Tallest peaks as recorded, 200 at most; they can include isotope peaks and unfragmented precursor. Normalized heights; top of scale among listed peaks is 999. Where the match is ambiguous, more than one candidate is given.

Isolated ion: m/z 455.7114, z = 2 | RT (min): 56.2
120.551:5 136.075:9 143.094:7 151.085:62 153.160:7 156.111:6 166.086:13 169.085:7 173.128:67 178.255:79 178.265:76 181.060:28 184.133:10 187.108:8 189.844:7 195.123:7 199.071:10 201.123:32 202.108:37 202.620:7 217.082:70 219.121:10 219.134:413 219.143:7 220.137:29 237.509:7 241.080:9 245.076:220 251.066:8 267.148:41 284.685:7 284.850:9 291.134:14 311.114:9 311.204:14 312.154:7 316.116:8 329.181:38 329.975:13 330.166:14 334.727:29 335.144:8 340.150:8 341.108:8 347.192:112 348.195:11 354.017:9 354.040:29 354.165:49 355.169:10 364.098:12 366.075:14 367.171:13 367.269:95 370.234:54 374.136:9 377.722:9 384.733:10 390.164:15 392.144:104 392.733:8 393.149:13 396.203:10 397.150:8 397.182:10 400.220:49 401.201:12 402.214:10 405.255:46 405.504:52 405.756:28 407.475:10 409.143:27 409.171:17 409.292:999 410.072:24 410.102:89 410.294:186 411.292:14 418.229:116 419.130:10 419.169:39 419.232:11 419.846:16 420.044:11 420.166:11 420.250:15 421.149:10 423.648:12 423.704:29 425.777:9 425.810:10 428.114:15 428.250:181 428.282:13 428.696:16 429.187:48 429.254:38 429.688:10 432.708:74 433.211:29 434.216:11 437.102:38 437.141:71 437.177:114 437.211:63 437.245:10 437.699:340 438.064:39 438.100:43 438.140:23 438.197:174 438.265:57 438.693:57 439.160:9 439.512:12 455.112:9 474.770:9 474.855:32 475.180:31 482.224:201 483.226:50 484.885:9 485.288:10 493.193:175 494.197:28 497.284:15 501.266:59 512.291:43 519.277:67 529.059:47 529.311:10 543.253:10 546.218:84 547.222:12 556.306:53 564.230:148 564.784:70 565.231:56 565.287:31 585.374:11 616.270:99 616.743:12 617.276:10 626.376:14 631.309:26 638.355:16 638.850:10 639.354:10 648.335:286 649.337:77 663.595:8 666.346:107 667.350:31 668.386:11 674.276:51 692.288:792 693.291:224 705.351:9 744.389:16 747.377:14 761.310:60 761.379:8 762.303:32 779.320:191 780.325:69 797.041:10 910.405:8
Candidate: DEFTAQSI (99%)
Monoisotopic mass: 909.4080 Da | Matched intensity: 43% | Backbone bonds with an ion: 6 of 7 | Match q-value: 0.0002 | Source protein: RAC-beta serine/threonine-protein kinase (AKT2, P31751) | Protein positions: 441-448 | Observed mass: 909.408 Da | Residues whose order the peaks leave open: D1-E2
Annotated peaks:
| m/z | ion |
|---|---|
| 219.134 | y2 +SI |
| 347.192 | y3 +Q |
| 418.229 | y4 +A |
| 519.277 | y5 +T |
| 666.346 | y6 +F |
| 245.076 | b2 +DE |
| 392.144 | b3 +F |
| 493.193 | b4 +T |
| 564.230 | b5 +A |
| 692.288 | b6 +Q |
| 779.320 | b7 +S |
| 201.123 | y2-H2O |
| 329.181 | y3-H2O |
| 330.166 | y3-NH3 |
| 400.220 | y4-H2O |
| 401.201 | y4-NH3 |
| 501.266 | y5-H2O |
| 648.335 | y6-H2O |
| 374.136 | b3-H2O |
| 475.180 | b4-H2O |
| 546.218 | b5-H2O |
| 674.276 | b6-H2O |
| 761.310 | b7-H2O |
| 217.082 | a2 |
| 220.137 | y2 13C |
| 348.195 | y3 13C |
| 393.149 | b3 13C |
| 419.232 | y4 13C |
| 494.197 | b4 13C |
| 547.222 | b5-H2O 13C |
| 565.231 | b5 13C |
| 649.337 | y6-H2O 13C |
| 667.350 | y6 13C |
| 693.291 | b6 13C |
| 780.325 | b7 13C |
Likely interfering peptide: VSAGIQTSF/2 at m/z 455.24, with y1 166.086, b2 187.108, y3 354.165, b5 428.250, y4 482.224, b6 556.306, b8 744.389

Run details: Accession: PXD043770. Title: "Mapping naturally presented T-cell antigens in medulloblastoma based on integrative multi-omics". Sample origin: Homo sapiens. Immunopeptidomics atlas of medulloblastoma: HLA class I and class II peptides were immunoprecipitated from tumors of patients and sequenced by LC-MS/MS to find tumor-associated antigens, compared against a benign immunopeptidome database and integrated with transcriptomic and epigenetic data. Each tumor gives HLA class I and, for some, class II eluates, often with repeated injections. Recorded for this sample: material: brain tumor tissue; clinical group: medulloblastoma; extract: HLA class I immunoprecipitation (W6/32). Enzyme field: none; sample not digested. Acquisition details: instrument Orbitrap Fusion Lumos, fragmentation CID.